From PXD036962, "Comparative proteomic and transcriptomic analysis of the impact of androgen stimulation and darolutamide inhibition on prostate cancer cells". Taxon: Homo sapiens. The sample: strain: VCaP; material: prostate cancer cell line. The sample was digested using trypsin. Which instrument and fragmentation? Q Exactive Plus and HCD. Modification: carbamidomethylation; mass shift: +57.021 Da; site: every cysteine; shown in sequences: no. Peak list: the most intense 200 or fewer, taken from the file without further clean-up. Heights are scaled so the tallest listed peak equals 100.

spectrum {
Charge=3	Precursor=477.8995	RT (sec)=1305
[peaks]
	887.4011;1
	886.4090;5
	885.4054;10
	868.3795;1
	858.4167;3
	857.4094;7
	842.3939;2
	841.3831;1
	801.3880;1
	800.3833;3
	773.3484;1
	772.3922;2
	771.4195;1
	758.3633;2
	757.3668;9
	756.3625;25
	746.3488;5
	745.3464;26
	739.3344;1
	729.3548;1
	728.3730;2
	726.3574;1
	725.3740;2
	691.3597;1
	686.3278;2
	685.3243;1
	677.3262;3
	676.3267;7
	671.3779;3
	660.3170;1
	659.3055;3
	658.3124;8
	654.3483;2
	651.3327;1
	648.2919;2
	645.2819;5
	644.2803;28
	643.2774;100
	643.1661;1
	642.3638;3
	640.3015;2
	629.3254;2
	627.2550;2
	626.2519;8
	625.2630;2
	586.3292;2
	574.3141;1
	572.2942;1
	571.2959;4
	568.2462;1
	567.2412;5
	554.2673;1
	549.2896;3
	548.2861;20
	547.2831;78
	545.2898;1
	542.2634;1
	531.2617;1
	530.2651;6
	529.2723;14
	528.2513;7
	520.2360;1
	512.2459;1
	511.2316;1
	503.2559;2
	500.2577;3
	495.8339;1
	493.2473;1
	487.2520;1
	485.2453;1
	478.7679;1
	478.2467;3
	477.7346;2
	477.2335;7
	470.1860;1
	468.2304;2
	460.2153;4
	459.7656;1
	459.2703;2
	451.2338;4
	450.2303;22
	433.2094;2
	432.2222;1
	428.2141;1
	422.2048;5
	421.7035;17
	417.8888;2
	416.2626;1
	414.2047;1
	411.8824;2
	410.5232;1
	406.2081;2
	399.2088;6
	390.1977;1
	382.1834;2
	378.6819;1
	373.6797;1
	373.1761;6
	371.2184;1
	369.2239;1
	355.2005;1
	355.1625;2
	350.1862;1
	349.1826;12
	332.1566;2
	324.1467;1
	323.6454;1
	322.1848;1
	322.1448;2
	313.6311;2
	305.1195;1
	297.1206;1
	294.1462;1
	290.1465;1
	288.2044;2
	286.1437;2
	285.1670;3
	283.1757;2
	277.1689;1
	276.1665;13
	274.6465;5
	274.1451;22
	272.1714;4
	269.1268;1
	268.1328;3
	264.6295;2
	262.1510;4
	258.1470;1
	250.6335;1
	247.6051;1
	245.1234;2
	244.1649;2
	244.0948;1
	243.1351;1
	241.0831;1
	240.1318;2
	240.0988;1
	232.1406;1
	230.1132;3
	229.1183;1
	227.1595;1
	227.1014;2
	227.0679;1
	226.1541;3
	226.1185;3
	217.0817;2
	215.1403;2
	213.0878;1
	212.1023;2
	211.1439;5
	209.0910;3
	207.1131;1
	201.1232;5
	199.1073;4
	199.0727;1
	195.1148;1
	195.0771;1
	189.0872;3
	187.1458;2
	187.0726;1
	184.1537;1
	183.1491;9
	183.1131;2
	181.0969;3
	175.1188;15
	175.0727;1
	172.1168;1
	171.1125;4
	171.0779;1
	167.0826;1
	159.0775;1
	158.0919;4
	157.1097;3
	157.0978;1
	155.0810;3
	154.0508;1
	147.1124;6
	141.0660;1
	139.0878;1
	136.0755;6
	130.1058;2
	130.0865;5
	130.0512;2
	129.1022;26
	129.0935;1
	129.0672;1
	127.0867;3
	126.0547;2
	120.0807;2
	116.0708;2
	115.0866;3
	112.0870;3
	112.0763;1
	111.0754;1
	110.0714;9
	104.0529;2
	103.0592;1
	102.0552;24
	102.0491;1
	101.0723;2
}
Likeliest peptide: RQNEDIEPTSSR
Confidence in the match: near certain
Competing matches: none found
Modified residues: none
Mass error: +1.2 ppm
Share of listed intensity explained: 61%
Bond coverage: 10 of 11
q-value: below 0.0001
Source protein: WD repeat-containing protein 70 (WDR70, Q9NW82)
Residues: 75-86
Peak assignments:
  101.0723 imm(Q)
  102.0552 imm(E)
  103.0592 imm(E) M+1
  112.0870 imm(R-NH3)
  157.1097 y1-H2O
  158.0919 y1-NH3
  171.0779 internal TS-H2O
  171.1125 internal PT-CO
  172.1168 internal PT-CO M+1
  175.0727 internal SS
  175.1188 y1
  181.0969 internal PT-H2O
  189.0872 internal TS
  199.1073 internal PT
  201.1232 internal DI-CO
  209.0910 internal EP-H2O
  215.1403 internal IE-CO
  227.1014 internal EP
  229.1183 internal DI
  243.1351 internal IE
  244.0948 internal NE
  245.1234 y2-NH3
  262.1510 y2
  264.6295 b4^2
  274.1451 y5^2
  274.6465 y5^2 M+1
  285.1670 b2
  313.6311 b5-NH3^2
  322.1448 b5^2
  332.1566 y3-NH3
  349.1826 y3
  350.1862 y3 M+1
  371.2184 a3
  378.6819 b6^2
  382.1834 b3-NH3
  399.2088 b3
  432.2222 y4-H2O
  450.2303 y4
  451.2338 y4 M+1
  500.2577 a4
  528.2513 b4
  529.2723 y5-H2O
  547.2831 y5
  548.2861 y5 M+1
  549.2896 y5 M+2
  625.2630 b5-H2O
  626.2519 b5-NH3
  627.2550 b5-NH3 M+1
  643.2774 b5
  644.2803 b5 M+1
  645.2819 b5 M+2
  658.3124 y6-H2O
  659.3055 y6-NH3
  676.3267 y6
  677.3262 y6 M+1
  728.3730 a6
  739.3344 b6-NH3
  756.3625 b6
  757.3668 b6 M+1
  758.3633 b6 M+2
  857.4094 a7
  858.4167 a7 M+1
  868.3795 b7-NH3
  885.4054 b7
  886.4090 b7 M+1